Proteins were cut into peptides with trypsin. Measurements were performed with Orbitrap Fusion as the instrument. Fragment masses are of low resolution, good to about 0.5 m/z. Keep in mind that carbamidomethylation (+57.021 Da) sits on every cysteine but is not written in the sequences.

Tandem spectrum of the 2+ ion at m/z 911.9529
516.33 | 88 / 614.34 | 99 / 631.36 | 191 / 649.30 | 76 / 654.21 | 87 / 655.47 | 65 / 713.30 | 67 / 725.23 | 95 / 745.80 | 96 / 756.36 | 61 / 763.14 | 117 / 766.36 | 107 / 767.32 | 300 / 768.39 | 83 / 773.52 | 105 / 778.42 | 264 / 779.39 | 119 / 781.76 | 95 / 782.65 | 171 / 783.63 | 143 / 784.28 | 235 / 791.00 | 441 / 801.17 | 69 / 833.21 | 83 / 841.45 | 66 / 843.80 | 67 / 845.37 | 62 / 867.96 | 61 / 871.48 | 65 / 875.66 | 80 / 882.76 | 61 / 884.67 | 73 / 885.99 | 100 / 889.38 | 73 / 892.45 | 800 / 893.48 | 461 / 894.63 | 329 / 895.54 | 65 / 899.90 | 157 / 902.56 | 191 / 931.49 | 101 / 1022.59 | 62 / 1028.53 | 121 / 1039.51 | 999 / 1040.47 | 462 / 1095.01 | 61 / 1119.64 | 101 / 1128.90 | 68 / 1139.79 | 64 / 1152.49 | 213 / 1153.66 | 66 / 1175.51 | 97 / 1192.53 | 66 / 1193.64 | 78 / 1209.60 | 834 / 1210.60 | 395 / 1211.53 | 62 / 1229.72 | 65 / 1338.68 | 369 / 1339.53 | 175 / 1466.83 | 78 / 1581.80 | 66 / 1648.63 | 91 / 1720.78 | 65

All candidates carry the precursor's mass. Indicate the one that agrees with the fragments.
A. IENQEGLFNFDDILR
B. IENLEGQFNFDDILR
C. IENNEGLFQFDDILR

Final answer: A, IENQEGLFNFDDILR. Counting the matched b and y ions gives 15 for A, 11 for B and 7 for C.

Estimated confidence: 99%
Fragment ions:
* 516.33 = y4
* 614.34 = b5 or y5-NH3
* 631.36 = y5
* 654.21 = b6-NH3
* 756.36 = a7
* 766.36 = b7-H2O
* 767.32 = b7-NH3
* 768.39 = b7-NH3 isotope
* 778.42 = y6
* 779.39 = y6 isotope
* 784.28 = b7
* 791.00 = y13²⁺
* 892.45 = y7
* 893.48 = y7 isotope
* 931.49 = b8
* 1022.59 = y8-NH3
* 1028.53 = b9-NH3
* 1039.51 = y8
* 1040.47 = y8 isotope
* 1152.49 = y9
* 1153.66 = y9 isotope
* 1175.51 = b10-NH3
* 1192.53 = b10
* 1209.60 = y10
* 1210.60 = y10 isotope
* 1338.68 = y11
* 1339.53 = y11 isotope
* 1466.83 = y12